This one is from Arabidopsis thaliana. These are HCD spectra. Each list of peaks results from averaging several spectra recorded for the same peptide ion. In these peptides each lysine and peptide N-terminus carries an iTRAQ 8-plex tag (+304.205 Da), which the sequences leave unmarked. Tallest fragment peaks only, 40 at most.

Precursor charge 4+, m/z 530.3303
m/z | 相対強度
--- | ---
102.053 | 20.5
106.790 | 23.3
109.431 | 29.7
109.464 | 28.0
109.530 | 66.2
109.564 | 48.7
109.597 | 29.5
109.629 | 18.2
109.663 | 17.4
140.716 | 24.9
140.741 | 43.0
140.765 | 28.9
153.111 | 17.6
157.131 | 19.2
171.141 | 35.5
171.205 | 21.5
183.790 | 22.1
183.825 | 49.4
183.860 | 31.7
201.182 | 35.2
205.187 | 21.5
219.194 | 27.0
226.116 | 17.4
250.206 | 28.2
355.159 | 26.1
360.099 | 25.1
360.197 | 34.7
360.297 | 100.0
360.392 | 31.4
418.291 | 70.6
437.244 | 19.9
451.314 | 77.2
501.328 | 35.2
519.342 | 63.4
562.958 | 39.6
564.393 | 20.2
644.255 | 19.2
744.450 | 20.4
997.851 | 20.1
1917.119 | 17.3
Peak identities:
| m/z | ion |
|---|---|
| 451.314 | y1 +K |
| 564.393 | y2 +I |
| 418.291 | b1 +L |
| 519.342 | b2 +T |
| 744.450 | b4 +PQ |
| 501.328 | b2-H2O |
| 355.159 | int. PQE |
| 102.053 | Imm-E |
Peptide: LTPQELAELIAAIK
Chance of being right: 0.90
Lower-ranked matches: n/a
Formula: C83[13C]14H168N22[15N]2O27; Explained intensity: 25%; Source protein: Glutamyl-tRNA(Gln) amidotransferase subunit B, chloroplastic/mitochondrial (GATB, Q9FV81); Residues: 438-451; Order not fixed by the main ion series: P3-Q4, E5-A12